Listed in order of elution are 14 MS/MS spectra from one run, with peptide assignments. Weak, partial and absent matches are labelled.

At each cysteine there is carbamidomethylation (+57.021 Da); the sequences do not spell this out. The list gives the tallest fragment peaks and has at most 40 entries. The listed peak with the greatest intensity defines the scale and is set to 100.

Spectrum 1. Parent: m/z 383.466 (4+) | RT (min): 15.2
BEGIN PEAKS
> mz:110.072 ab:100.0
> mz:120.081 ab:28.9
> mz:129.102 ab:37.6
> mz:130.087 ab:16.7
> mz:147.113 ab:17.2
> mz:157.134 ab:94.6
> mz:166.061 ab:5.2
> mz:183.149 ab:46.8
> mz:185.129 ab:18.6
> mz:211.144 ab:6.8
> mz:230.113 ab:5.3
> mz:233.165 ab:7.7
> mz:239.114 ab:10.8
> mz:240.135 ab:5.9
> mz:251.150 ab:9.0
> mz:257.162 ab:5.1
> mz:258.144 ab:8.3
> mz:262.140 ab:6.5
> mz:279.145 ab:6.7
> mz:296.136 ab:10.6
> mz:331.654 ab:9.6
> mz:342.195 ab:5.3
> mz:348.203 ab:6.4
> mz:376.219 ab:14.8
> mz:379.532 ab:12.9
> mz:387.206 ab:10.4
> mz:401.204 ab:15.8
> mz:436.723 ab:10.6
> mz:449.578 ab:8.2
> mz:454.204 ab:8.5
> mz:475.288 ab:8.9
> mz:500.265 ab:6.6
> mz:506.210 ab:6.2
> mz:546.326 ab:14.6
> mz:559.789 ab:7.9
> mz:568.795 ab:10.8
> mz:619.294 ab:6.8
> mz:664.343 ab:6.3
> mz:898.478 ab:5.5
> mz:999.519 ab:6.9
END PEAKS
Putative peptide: ALPIHTSAGHAVTQK (99%)
Observed mass: 1529.835 Da
Peak annotations: 110.072 (immonium H); 129.102 (y1-18); 130.087 (y1-17); 147.113 (y1); 157.134 (a2); 183.149 (int(LP-28)); 185.129 (b2); 211.144 (int(LP)); 230.113 (int(TQ)); 239.114 (int(HT)); 251.150 (int(IH)); 257.162 (y2-18); 258.144 (y2-17); 342.195 (y6(2+)); 348.203 (int(PIH)); 376.219 (y3); 379.532 (y11(3+)); 449.578 (y13(3+)); 475.288 (y4); 500.265 (y10(2+)); 546.326 (y5); 559.789 (y11-18(2+)); 568.795 (y11(2+)); 898.478 (y9); 999.519 (y10)

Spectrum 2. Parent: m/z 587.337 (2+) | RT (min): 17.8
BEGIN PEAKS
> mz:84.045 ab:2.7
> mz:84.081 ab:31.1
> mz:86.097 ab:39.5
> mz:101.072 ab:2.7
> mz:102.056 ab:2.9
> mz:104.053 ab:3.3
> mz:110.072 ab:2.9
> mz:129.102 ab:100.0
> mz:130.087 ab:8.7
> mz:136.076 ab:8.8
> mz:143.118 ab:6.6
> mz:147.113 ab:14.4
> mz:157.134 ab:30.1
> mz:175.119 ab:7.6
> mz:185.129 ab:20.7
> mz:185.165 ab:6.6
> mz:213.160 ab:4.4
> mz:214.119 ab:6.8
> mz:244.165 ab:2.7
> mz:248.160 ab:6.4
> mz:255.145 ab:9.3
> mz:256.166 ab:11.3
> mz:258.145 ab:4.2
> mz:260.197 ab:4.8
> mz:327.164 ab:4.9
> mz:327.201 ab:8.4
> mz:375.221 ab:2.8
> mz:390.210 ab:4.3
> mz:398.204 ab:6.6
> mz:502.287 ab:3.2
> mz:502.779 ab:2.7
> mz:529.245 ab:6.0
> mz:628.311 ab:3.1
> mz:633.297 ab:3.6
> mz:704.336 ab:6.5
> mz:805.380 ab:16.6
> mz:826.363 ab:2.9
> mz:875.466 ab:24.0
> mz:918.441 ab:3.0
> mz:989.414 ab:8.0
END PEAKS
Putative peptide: GLKPTQAMVTK (75%)
Observed mass: 1172.659 Da
Peak annotations: 84.045 (immonium Q-17); 84.081 (immonium K-17); 86.097 (immonium L/I); 101.072 (immonium Q); 104.053 (immonium M); 129.102 (y1-18); 130.087 (y1-17); 143.118 (a2); 147.113 (y1); 248.160 (y2); 327.164 (int(PTQ)); 327.201 (int(KPT)); 398.204 (int(PTQA)); 502.287 (y9(2+)); 529.245 (int(PTQAM)); 628.311 (int(PTQAMV)); 875.466 (y8)

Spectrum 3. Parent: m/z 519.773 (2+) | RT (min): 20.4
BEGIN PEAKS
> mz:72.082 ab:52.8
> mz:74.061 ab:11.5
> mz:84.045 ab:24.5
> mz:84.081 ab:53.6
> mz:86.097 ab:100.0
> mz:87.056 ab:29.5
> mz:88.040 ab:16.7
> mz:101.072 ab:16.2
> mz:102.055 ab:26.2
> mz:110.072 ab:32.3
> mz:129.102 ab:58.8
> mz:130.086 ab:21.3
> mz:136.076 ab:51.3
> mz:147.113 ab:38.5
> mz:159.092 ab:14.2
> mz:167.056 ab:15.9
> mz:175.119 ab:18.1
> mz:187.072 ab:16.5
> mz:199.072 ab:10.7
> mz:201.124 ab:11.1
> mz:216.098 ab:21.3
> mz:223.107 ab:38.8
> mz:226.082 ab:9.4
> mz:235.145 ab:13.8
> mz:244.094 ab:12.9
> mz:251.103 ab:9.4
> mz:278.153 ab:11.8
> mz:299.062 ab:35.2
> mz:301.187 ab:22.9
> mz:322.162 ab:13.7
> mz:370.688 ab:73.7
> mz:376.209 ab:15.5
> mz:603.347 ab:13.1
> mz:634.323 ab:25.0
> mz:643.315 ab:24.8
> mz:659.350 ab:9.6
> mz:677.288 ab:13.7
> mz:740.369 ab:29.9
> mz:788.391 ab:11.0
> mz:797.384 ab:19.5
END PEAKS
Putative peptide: WTHELAPGK (45%)
Observed mass: 1037.531 Da
Peak annotations: 74.061 (immonium T); 84.045 (immonium E-18); 84.081 (immonium K-17); 86.097 (immonium L/I); 102.055 (immonium E); 110.072 (immonium H); 129.102 (y1-18); 130.086 (y1-17); 147.113 (y1); 159.092 (immonium W); 301.187 (y3); 376.209 (y7(2+))

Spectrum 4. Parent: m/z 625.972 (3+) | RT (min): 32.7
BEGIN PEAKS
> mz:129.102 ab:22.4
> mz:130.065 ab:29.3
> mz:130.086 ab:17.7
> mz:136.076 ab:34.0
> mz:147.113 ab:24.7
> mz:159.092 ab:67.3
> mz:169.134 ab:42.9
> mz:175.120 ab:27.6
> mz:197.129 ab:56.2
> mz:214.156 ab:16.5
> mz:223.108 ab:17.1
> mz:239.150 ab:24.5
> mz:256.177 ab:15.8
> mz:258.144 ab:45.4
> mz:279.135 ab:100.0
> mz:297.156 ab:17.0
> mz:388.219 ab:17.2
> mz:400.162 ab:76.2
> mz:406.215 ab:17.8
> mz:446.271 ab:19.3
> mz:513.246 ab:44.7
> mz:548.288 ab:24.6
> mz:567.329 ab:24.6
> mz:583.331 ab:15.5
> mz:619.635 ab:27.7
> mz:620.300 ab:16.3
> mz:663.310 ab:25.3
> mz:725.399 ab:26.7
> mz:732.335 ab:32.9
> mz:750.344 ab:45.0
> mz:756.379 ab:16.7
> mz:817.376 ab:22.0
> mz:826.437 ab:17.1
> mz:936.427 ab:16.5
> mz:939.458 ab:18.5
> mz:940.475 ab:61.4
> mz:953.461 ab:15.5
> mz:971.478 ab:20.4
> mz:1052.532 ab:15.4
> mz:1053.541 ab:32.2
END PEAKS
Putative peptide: VRPVDGTTNWSDAAMQK (99%)
Observed mass: 1874.894 Da
Peak annotations: 129.102 (y1-18); 130.086 (y1-17); 147.113 (y1); 159.092 (immonium W); 169.134 (int(PV-28)); 197.129 (int(PV)); 239.150 (b2-17); 256.177 (b2); 258.144 (y2-17); 406.215 (y3); 548.288 (y5); 567.329 (b5); 620.300 (parent-17(3+)); 663.310 (y6); 725.399 (b7); 732.335 (y7-18); 750.344 (y7); 826.437 (b8); 936.427 (y8); 940.475 (b9)

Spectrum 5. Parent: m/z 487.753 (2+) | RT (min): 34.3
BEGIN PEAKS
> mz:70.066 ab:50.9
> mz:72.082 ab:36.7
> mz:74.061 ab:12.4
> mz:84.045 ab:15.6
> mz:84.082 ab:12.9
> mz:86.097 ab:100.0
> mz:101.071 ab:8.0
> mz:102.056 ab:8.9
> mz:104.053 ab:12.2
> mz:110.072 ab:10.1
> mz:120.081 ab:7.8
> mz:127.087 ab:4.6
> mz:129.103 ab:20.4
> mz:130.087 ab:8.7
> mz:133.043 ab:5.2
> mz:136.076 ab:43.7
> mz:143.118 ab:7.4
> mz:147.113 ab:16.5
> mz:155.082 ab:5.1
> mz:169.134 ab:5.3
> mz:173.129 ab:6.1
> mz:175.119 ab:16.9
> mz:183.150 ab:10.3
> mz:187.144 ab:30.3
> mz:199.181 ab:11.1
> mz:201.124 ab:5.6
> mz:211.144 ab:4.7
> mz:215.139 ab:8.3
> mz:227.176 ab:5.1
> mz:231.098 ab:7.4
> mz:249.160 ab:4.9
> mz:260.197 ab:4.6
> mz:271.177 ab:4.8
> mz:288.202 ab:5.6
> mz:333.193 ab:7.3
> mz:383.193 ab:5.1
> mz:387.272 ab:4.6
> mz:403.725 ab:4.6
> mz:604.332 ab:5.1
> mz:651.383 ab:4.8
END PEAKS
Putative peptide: CPIAEVGTK (35%)
Observed mass: 973.491 Da
Peak annotations: 70.066 (immonium P); 72.082 (immonium V); 74.061 (immonium T); 84.045 (immonium E-18); 84.082 (immonium K-17); 86.097 (immonium L/I); 102.056 (immonium E); 129.103 (y1-18); 130.087 (y1-17); 133.043 (a1); 147.113 (y1); 183.150 (int(PI-28)); 211.144 (int(PI)); 604.332 (y6)

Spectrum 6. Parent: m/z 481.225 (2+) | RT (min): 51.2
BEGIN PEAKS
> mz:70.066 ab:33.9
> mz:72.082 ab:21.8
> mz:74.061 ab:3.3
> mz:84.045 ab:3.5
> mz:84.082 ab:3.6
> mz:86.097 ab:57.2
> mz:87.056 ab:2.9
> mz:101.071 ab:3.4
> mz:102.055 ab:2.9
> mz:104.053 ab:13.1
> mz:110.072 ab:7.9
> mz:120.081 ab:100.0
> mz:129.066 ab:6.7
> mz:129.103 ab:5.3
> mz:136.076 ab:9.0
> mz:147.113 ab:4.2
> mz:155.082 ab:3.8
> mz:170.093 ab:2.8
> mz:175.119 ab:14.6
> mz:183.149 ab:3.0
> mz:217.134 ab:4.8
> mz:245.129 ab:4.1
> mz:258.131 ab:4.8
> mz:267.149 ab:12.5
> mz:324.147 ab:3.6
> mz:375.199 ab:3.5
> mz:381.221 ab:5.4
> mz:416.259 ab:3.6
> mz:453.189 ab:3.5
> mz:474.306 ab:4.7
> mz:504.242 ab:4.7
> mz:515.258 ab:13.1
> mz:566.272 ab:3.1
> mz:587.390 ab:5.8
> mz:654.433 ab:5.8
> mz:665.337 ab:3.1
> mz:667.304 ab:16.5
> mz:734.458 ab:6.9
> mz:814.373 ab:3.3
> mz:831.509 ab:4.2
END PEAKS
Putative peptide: FFYEAER (85%)
Observed mass: 960.435 Da
Peak annotations: 84.045 (immonium E-18); 102.055 (immonium E); 120.081 (immonium F); 136.076 (immonium Y); 175.119 (y1); 267.149 (a2); 375.199 (y3); 504.242 (y4); 667.304 (y5); 814.373 (y6)

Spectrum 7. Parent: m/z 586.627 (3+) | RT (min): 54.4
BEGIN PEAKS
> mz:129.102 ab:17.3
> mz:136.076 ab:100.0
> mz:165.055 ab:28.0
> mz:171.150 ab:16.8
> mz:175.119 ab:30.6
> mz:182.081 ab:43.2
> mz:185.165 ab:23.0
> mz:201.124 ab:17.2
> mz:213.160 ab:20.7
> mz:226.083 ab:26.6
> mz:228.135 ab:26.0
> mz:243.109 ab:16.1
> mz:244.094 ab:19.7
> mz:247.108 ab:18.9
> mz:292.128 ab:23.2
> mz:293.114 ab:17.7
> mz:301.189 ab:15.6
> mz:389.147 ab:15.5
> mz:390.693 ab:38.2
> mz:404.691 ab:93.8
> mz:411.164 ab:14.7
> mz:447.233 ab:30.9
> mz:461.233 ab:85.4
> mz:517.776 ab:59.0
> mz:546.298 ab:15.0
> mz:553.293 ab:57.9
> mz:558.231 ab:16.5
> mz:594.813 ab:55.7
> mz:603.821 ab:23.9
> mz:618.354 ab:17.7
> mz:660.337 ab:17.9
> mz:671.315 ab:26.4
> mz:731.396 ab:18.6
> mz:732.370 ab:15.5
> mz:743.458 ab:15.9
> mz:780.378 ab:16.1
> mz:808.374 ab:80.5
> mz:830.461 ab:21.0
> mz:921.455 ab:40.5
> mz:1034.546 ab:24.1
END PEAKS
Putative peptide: DGTHFLHILATQNQY (99%)
Observed mass: 1756.859 Da
Peak annotations: 136.076 (immonium Y); 182.081 (y1); 243.109 (int(QN)); 292.128 (y2-18); 293.114 (y2-17); 404.691 (b7(2+)); 411.164 (b4); 461.233 (b8(2+)); 517.776 (b9(2+)); 553.293 (b10(2+)); 558.231 (b5); 594.813 (b11-18(2+)); 603.821 (b11(2+)); 671.315 (b6); 780.378 (b14-17(2+)); 808.374 (b7); 921.455 (b8); 1034.546 (b9)

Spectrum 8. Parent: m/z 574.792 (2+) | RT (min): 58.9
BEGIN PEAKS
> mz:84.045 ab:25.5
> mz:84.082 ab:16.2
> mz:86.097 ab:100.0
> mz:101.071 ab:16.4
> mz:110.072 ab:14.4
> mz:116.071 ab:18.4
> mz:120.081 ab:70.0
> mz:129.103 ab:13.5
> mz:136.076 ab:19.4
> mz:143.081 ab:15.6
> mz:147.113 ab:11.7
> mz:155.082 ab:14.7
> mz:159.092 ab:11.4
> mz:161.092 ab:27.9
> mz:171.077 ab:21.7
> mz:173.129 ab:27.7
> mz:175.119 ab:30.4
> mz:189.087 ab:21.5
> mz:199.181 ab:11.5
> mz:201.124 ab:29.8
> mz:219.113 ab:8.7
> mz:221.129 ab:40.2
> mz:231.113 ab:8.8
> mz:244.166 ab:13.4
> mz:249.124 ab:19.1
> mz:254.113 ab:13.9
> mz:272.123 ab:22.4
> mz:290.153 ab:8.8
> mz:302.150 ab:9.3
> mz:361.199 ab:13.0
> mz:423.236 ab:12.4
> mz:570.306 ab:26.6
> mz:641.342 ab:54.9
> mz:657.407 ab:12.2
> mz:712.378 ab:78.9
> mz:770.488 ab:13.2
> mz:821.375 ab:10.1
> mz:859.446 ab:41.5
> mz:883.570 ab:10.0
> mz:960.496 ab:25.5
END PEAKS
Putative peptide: TSTFAAFFTR (99%)
Observed mass: 1147.569 Da
Peak annotations: 120.081 (immonium F); 143.081 (int(AA)); 161.092 (a2); 171.077 (b2-18); 175.119 (y1); 189.087 (b2); 219.113 (int(FA)); 221.129 (int(TF-28)); 231.113 (int(TF-18)); 249.124 (int(TF)); 272.123 (b3-18); 423.236 (y3); 570.306 (y4); 641.342 (y5); 712.378 (y6); 859.446 (y7); 960.496 (y8)

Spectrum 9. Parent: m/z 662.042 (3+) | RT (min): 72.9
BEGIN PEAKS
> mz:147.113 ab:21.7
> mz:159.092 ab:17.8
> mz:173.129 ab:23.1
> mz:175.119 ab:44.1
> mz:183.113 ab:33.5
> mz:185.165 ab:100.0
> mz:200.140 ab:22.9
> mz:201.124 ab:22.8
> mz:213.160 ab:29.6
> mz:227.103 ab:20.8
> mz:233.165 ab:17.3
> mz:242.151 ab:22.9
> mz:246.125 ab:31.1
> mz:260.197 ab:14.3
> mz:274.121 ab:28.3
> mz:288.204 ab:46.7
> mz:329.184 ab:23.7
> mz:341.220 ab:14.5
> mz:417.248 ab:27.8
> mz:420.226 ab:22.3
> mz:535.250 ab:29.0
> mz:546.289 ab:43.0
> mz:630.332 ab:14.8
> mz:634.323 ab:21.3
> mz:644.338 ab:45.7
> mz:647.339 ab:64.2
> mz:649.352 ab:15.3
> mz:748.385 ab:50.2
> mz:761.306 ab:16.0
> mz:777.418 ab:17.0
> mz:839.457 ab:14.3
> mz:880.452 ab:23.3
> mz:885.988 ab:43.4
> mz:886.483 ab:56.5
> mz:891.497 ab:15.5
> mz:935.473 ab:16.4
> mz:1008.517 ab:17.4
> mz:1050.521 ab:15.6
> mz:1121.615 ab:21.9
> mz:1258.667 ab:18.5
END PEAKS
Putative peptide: LVSLQLAHLQFVVDCLK as its M+1 isotope (98%)
Observed mass: 1983.104 Da (M+1 peak)
Peak annotations: 147.113 (y1); 185.165 (a2); 213.160 (b2); 260.197 (y2); 329.184 (int(SLQ)); 420.226 (y3); 535.250 (y4); 634.323 (y5); 777.418 (y13-17(2+)); 880.452 (y7); 885.988 (y15(2+)); 886.483 (y15(2+) iso1); 1008.517 (y8); 1121.615 (y9); 1258.667 (y10)

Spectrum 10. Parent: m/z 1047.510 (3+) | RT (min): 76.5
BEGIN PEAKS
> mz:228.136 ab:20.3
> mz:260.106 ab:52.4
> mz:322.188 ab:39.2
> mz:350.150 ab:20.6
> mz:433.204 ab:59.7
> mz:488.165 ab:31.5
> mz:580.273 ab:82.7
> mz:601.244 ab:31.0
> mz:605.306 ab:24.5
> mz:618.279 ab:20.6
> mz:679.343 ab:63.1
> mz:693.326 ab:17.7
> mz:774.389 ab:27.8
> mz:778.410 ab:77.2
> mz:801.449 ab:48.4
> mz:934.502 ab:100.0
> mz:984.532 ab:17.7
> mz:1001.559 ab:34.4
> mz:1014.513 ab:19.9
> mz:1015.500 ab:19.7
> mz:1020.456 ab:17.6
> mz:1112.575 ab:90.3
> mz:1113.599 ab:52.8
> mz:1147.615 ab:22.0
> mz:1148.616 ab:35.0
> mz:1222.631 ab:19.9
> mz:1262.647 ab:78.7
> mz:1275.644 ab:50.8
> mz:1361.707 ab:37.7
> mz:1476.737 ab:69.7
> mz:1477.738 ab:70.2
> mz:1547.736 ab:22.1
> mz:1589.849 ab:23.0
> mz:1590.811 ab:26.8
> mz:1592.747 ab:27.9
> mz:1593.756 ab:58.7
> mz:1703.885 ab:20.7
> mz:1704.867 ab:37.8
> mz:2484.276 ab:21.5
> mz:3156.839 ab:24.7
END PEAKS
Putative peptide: IVMIDFSHAFASSGEPDNGYSLGIQNLEK as its M+1 isotope (60%)
Observed mass: 3139.508 Da (M+1 peak)
Peak annotations: 774.389 (y14(2+)); 801.449 (y7); 984.532 (y9-17); 1001.559 (y9); 1014.513 (b9); 1147.615 (y10-17); 1148.616 (y10-17 iso1); 1592.747 (b15); 1593.756 (b15 iso1)

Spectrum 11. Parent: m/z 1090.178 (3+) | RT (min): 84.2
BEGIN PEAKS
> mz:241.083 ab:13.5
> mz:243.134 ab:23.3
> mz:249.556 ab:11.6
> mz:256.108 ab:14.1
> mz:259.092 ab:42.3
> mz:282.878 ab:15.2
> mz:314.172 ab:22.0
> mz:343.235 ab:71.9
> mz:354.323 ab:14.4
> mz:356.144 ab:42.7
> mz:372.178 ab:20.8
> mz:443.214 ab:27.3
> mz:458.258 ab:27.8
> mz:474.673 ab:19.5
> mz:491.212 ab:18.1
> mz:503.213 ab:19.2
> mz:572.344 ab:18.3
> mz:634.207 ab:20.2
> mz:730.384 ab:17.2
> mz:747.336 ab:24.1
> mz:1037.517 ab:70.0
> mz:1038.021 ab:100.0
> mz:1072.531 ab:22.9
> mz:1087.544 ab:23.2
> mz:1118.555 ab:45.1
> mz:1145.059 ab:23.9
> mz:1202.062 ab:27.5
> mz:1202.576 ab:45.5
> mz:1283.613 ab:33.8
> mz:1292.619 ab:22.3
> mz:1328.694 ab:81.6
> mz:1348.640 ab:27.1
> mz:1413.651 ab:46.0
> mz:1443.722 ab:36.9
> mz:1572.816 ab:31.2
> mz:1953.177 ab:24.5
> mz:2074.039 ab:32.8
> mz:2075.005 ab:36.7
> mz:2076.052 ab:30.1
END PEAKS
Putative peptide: AELEEEYDDVPEEFKDPIMDAIMVDPVK as its M+2 isotope (90%)
Observed mass: 3267.512 Da (M+2 peak)
Peak annotations: 314.172 (b3); 343.235 (y3); 356.144 (int(PEE)); 372.178 (int(ELE)); 443.214 (b4); 458.258 (y4); 503.213 (int(PEEF)); 1037.517 (y18(2+)); 1038.021 (y18(2+) iso1); 1118.555 (y10); 1202.062 (y21(2+)); 1283.613 (y22(2+)); 1328.694 (y12); 1443.722 (y13); 2074.039 (y18)

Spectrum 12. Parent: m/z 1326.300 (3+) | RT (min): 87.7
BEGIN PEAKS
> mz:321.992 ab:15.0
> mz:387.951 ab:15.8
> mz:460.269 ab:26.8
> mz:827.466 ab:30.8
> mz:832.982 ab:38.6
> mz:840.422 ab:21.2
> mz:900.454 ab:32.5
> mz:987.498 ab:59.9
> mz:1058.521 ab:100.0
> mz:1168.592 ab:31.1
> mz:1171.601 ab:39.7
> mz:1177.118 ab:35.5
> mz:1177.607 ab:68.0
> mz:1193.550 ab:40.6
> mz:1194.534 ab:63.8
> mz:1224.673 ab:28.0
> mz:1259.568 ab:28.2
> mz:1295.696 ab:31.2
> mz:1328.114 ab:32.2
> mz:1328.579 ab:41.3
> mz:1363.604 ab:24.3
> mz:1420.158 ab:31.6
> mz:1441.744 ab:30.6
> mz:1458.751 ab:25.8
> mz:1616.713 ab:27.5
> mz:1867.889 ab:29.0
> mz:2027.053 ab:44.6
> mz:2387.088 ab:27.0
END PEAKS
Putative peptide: LQLEYVDLYLAHMPAAFNDDMSEHIASPVEDVWR as its M+2 isotope (30%); else LQLEYVDLYLAHMPAAFN(+0.98)DDMSEHIASPVEDVWR as its M+1 isotope (25%)
Observed mass: 3975.878 Da (M+2 peak)
Peak annotations for the first candidate: 460.269 (y3); 900.454 (y7); 987.498 (y8); 1058.521 (y9); 1171.601 (y10); 1193.550 (y21(2+)); 1441.744 (b12-17); 1458.751 (b12)

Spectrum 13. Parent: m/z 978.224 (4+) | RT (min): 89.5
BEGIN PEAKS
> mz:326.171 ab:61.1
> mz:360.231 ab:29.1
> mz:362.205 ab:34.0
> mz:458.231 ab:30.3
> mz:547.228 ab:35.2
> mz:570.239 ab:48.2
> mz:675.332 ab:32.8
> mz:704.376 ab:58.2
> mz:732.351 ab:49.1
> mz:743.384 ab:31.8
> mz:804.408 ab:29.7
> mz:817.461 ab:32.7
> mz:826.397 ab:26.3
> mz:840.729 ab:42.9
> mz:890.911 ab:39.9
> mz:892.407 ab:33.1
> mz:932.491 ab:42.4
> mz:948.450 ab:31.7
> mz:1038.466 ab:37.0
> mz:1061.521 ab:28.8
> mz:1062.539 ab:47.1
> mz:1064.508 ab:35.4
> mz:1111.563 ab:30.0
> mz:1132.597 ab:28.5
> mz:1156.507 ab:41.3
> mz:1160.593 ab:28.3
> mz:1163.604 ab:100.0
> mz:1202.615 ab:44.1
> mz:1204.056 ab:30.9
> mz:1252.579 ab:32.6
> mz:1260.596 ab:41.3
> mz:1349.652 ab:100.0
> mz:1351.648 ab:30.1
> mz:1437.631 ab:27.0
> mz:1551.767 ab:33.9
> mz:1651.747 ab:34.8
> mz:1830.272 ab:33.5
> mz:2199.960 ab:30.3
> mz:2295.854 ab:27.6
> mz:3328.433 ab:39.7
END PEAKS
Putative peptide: VIFWSAIDEVLDPIDEDAVETSNPSTSTHMFVTNK as its M+2 isotope (90%)
Observed mass: 3908.867 Da (M+2 peak)
Peak annotations: 326.171 (int(LDP)); 360.231 (b3); 362.205 (y3); 570.239 (int(PIDED)); 675.332 (y12(2+)); 704.376 (b6); 732.351 (y13(2+)); 817.461 (b7); 826.397 (y15(2+)); 840.729 (y23(3+)); 890.911 (y16(2+)); 932.491 (b8); 1061.521 (b9); 1064.508 (y9); 1132.597 (a10); 1160.593 (b10); 1252.579 (y11); 1260.596 (y23(2+)); 1349.652 (y12); 1651.747 (y15)

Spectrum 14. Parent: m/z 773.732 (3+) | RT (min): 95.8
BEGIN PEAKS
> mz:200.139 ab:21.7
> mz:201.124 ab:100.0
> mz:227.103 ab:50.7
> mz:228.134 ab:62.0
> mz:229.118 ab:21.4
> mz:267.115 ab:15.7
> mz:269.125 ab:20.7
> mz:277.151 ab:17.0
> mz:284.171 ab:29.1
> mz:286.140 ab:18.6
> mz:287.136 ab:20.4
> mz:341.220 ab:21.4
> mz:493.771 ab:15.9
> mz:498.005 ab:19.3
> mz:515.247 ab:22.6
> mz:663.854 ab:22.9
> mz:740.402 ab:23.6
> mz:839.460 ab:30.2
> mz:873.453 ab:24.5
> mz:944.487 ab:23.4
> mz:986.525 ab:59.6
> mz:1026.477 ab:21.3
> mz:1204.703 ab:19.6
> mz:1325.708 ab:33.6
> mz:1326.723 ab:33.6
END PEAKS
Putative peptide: DIGTQLYMAPELFVDELVHK as its M+1 isotope (90%)
Observed mass: 2318.174 Da (M+1 peak)
Peak annotations: 201.124 (a2); 227.103 (int(PE)); 229.118 (b2); 269.125 (int(GTQ-18)); 284.171 (y2); 286.140 (b3); 287.136 (int(GTQ)); 493.771 (y8(2+)); 515.247 (b5); 740.402 (y6); 839.460 (y7); 986.525 (y8); 1325.708 (y11); 1326.723 (y11 iso1)

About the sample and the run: Peptides were produced with trypsin as the protease. For these spectra the fragmentation method was HCD.